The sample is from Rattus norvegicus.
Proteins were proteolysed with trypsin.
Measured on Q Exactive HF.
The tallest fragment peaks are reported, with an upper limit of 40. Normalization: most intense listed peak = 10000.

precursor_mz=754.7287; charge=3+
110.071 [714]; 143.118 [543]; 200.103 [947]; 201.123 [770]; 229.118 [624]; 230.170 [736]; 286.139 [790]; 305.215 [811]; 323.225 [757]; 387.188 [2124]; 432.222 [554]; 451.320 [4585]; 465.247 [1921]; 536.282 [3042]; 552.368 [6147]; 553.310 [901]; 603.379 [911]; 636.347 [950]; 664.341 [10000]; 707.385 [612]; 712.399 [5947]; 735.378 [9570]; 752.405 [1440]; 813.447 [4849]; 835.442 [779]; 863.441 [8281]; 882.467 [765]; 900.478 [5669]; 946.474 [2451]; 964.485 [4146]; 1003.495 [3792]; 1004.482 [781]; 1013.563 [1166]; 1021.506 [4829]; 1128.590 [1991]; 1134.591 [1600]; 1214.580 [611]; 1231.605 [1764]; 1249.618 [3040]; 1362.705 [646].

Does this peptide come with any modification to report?
Modified: yes (a TMTpro tag on the N-terminus, carbamidomethylation on C1, carbamidomethylation on C13 and a TMTpro tag on K15).

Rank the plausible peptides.
(+304.21)-C(+57.02)AQAQTGIDLSTC(+57.02)TK(+304.21)
Probability: 99%
Other candidates: n/a

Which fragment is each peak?
  451.320 y1
  552.368 y2
  712.399 y3
  813.447 y4
  900.478 y5
  1013.563 y6
  1128.590 y7
  465.247 b1
  536.282 b2
  664.341 b3
  735.378 b4
  863.441 b5
  964.485 b6
  1021.506 b7
  1134.591 b8
  1249.618 b9
  1362.705 b10
  882.467 y5-H2O
  946.474 b6-H2O
  1003.495 b7-H2O
  1004.482 b7-NH3
  1231.605 b9-H2O
  636.347 a3
  707.385 a4
  835.442 a5
  200.103 internal-AQ
  201.123 internal-LS
  229.118 internal-ID
  286.139 internal-GID
  387.188 internal-TGID
  305.215 cleaved tag

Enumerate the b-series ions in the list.
b1, b2, b3, b4, b5, b6, b7, b8, b9 and b10.

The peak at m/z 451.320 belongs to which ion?
You are looking at y1 at m/z 451.320, which corresponds to the last residue (K), charge 1+.

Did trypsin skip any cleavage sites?
Missed sites: 0.